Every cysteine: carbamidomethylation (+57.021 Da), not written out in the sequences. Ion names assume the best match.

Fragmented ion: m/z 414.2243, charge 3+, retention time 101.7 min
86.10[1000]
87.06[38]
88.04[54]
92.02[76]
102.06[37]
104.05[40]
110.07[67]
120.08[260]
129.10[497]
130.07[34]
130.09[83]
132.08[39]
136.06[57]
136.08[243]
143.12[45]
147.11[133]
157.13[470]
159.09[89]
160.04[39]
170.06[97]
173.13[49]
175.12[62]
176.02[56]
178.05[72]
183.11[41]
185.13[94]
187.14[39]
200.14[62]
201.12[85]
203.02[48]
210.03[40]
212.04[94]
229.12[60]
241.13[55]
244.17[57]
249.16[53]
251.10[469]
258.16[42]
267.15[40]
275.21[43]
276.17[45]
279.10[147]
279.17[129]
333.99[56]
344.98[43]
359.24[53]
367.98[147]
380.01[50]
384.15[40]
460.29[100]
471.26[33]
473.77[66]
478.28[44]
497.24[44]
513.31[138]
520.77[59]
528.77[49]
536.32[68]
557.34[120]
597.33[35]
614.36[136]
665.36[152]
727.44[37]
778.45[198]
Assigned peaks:
Imm-L/I: 86.10
Imm-N: 87.06
Imm-D: 88.04
Imm-E: 102.06
Imm-F: 120.08
y1-H2O: 129.10
y1-NH3: 130.09
Imm-Y: 136.08
y1: 147.11
a2: 157.13
b2: 185.13
int LD-CO: 201.12
int LD: 229.12
int DY-CO: 251.10
y2: 275.21
int FK: 276.17
int DY: 279.10
y7++: 471.26
y8++: 528.77
y4: 536.32
y5: 665.36
y6: 778.45
Proposed sequence: ALDYLENFKK [99%]
PTMs: none | From protein: Methylenetetrahydrofolate--tRNA-(uracil-5-)-methyltransferase TrmFO (trmFO, P64234) | Residues: 424-433 | Species: Staphylococcus aureus | Precursor neutral mass: 1239.651 Da | Order not fixed by the main ion series: A1-L2, N7-F8
Probable second peptide in the scan: KLGVDLGPTAIR [z=3] - y1 175.12, y3 359.24, y4 460.29, b5 513.31, y5 557.34, y6 614.36, y7 727.44

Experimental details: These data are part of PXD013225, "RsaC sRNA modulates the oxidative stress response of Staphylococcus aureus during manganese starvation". The sample originates from Staphylococcus aureus. Sample details: material: cytoplasmic proteins; method: label-free nanoLC-MS/MS. Peptides were produced with trypsin as the protease.